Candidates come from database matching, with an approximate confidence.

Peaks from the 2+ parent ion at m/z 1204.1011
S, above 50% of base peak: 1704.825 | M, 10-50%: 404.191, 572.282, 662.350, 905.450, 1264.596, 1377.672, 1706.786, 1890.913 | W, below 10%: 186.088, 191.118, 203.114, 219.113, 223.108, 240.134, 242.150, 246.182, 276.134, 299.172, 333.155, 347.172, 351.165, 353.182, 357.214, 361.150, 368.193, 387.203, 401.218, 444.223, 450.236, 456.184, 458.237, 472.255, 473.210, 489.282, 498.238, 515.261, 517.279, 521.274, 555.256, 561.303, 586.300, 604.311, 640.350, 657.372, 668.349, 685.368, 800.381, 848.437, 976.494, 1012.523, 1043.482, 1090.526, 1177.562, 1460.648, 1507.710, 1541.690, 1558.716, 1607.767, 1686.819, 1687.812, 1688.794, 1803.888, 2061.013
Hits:
- AFQGLSVPTELSSNAGWTWEVK (0.99)
Theoretical neutral mass: 2406.1856 Da
Precursor mass error: +0.9 ppm
Share of listed intensity explained: 65%
Bond coverage: 17 of 21
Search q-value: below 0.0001
Organism: Sordaria macrospora
Order not fixed by the main ion series: A1-F2, T9-E10, W19-E20, V21-K22
Interpreted peaks:
* 186.088 = internal QG
* 191.118 = a2
* 219.113 = b2
* 246.182 = y2
* 276.134 = internal FQ
* 299.172 = internal QGL
* 333.155 = internal FQG
* 347.172 = b3
* 357.214 = y3-18
* 404.191 = b4
* 489.282 = a5
* 517.279 = b5
* 561.303 = y4
* 586.300 = b6-18
* 604.311 = b6
* 662.350 = y5
* 685.368 = b7-18
* 848.437 = y6
* 905.450 = y7
* 976.494 = y8
* 1012.523 = b10-18
* 1090.526 = y9
* 1177.562 = y10
* 1264.596 = y11
* 1377.672 = y12
* 1607.767 = y14
* 1686.819 = y15-18
* 1687.812 = y15-17
* 1704.825 = y15
* 1803.888 = y16
* 1890.913 = y17
* 2061.013 = y19

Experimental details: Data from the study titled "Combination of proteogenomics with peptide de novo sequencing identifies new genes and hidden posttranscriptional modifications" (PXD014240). The sample is from Sordaria macrospora. Experimental condition: strain: R19027 (wild type); genotype: wild type; genome: PRJNA391581; material: mycelium; time: 7 days; medium: BMM liquid medium; method: trypsin digestion, pH 8. enzyme=trypsin.